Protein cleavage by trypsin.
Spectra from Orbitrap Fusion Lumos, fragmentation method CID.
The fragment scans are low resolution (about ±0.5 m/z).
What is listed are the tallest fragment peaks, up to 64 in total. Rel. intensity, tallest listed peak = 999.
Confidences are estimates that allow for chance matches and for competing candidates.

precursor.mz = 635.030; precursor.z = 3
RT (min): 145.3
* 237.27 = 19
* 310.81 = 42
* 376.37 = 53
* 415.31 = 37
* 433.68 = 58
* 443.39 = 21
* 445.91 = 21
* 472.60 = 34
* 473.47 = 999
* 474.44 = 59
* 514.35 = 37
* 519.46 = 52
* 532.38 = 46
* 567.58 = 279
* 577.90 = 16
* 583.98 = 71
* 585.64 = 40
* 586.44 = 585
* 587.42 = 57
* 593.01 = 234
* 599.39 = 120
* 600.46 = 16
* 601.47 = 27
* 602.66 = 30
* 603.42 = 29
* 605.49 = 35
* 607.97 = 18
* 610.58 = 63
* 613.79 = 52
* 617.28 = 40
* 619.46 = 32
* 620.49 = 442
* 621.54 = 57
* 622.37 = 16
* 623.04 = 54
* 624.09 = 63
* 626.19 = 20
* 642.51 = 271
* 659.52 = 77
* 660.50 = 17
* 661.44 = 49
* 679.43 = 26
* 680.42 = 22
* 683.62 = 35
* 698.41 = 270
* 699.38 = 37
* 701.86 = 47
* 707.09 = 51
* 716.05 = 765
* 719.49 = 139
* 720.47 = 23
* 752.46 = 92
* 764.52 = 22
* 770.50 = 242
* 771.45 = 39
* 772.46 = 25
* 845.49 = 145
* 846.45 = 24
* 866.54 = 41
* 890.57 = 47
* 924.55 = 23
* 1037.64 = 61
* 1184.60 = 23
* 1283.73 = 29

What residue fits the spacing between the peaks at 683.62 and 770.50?
Observed difference: 86.88. Matching residue: serine (S). Residue mass: 87.03.

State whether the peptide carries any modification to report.
Yes, the peptide has a TMT 6/10/11-plex tag on the N-terminus, oxidation on M9 and a TMT 6/10/11-plex tag on K13.

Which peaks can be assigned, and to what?
y1 +K(tmt) 376.37, y2 +P 473.47, y3 +F 620.49, y3²⁺ 310.81, y4 +V 719.49, y5 +M(ox) 866.54, y8²⁺ +PGL 567.58, y10²⁺ +PS 659.52, b3 +(tmt)-DQI 586.44, b4 +P 683.62, b5 +S 770.50, b7 +PG 924.55, b8 +L 1037.64, b9²⁺ +M(ox) 593.01, b10 +V 1283.73, b10²⁺ 642.51, b12²⁺ +FP 764.52, b5-H2O 752.46, b9-H2O²⁺ 583.98, y11²⁺ or b11²⁺ 716.05, y2 iso1 474.44, b3 iso1 587.42, y3 iso1 621.54, y4 iso1 720.47, b5 iso1 771.45

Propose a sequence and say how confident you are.
(tmt)-DQIPSPGLM(ox)VFPK(tmt) [high, 99%]